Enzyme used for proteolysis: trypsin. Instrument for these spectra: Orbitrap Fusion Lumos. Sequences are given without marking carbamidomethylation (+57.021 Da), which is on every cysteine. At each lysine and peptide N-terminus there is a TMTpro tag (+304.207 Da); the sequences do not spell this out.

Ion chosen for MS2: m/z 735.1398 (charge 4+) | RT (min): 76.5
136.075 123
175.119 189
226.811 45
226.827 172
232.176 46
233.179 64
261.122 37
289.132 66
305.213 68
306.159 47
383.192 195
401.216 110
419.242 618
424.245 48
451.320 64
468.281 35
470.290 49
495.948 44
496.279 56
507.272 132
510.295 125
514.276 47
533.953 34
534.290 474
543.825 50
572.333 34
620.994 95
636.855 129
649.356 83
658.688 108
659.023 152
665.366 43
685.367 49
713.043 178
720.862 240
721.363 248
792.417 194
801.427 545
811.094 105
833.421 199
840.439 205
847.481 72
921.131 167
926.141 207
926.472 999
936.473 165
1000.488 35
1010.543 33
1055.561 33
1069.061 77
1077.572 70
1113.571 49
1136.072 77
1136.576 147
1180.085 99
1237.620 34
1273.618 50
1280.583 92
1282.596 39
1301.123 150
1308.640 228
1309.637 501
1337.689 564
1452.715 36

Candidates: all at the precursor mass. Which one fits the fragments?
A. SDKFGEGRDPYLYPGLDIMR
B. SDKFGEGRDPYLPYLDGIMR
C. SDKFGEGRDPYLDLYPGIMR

A: SDKFGEGRDPYLYPGLDIMR. Ion matches (b and y): 23 for A, 20 for B and 20 for C.

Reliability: almost certain, 99%
Explained peaks: 136.075 (immonium Y), 175.119 (y1), 261.122 (int. PY), 289.132 (y2-NH3), 305.213 (cleaved tag), 306.159 (y2), 383.192 (int. PGLD), 401.216 (y7²⁺), 419.242 (y3), 470.290 (b3²⁺), 495.948 (b8³⁺), 496.279 (int. PGLDI), 507.272 (b2), 534.290 (b9³⁺), 543.825 (b4²⁺), 572.333 (b5²⁺), 620.994 (b11³⁺), 636.855 (b6²⁺), 658.688 (b12³⁺), 659.023 (b12³⁺ iso1), 665.366 (b7²⁺), 713.043 (b13³⁺), 792.417 (b9-NH3²⁺), 801.427 (y7), 811.094 (y18³⁺), 833.421 (y14²⁺), 840.439 (b17³⁺), 1069.061 (b13²⁺), 1077.572 (y9), 1337.689 (y11), 1452.715 (y12)